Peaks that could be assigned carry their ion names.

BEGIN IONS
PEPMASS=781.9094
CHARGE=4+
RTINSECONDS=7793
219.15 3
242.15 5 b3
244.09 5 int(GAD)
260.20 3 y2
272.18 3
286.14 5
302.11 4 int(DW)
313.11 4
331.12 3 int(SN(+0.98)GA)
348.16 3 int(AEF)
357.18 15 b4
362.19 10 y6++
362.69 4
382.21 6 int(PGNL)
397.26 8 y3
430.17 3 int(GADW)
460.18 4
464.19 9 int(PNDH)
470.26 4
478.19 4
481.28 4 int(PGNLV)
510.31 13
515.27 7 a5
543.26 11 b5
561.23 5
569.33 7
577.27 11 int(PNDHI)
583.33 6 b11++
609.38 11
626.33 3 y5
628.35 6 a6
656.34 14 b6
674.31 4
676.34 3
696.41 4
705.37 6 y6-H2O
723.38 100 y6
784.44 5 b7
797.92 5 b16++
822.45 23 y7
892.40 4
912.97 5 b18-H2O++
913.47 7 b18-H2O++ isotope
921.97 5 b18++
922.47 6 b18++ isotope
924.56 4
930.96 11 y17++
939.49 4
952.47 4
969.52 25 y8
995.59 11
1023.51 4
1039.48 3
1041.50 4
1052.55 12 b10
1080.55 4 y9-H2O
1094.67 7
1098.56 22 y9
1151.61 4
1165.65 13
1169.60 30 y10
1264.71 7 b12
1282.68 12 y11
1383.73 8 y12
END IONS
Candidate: LGADWIKPGNLVSN(+0.98)GAFTLAEFVPNDHIK (strong)
Modified residues: deamidation on N14
Elemental formula: C144H218N36O42
Share of listed intensity explained: 76%
Backbone bonds with an ion: 19 of 28
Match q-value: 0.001
Observed mass: 3123.608 Da

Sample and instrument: The sample was digested using trypsin. The peptides were measured on Q Exactive.